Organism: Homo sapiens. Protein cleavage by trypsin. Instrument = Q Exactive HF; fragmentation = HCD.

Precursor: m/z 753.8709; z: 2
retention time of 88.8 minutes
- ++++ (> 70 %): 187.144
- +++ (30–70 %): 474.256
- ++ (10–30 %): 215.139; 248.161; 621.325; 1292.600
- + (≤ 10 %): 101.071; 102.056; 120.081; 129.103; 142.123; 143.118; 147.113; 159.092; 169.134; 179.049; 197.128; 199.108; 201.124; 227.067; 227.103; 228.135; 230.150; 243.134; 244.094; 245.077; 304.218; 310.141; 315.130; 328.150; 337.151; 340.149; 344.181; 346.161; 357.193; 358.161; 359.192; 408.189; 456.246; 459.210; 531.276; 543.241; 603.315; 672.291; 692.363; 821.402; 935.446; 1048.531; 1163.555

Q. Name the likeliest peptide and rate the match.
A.
1) TIEDLNEAFPETK (confidence 0.99)

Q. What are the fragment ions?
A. 102.056 E immonium, 120.081 F immonium, 129.103 y1-H2O+, 147.113 y1+, 187.144 a2+, 197.128 b2-H2O+, 199.108 internal-PE-CO, 215.139 b2+, 227.067 internal-ED-H2O, 227.103 internal-PE, 228.135 internal-LN, 230.150 y2-H2O+, 243.134 internal-IE, 244.094 internal-NE, 245.077 internal-ED, 248.161 y2+, 310.141 internal-PET-H2O, 315.130 internal-NEA, 328.150 internal-PET, 340.149 internal-IED-H2O, 344.181 b3+, 358.161 internal-IED, 359.192 y3-H2O+, 456.246 y4-H2O+, 459.210 b4+, 474.256 y4+, 603.315 y5-H2O+, 621.325 y5+, 692.363 y6+, 821.402 y7+, 935.446 y8+, 1048.531 y9+, 1163.555 y10+, 1292.600 y11+

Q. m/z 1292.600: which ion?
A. m/z 1292.600 represents y11+, namely the last 11 residues (EDLNEAFPETK), charge 1+.

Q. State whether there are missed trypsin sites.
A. Count: 0.

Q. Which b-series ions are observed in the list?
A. b2, b3 and b4.

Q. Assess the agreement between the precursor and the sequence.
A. The m/z should be 753.8698 in theory, so the error is +1.5 ppm.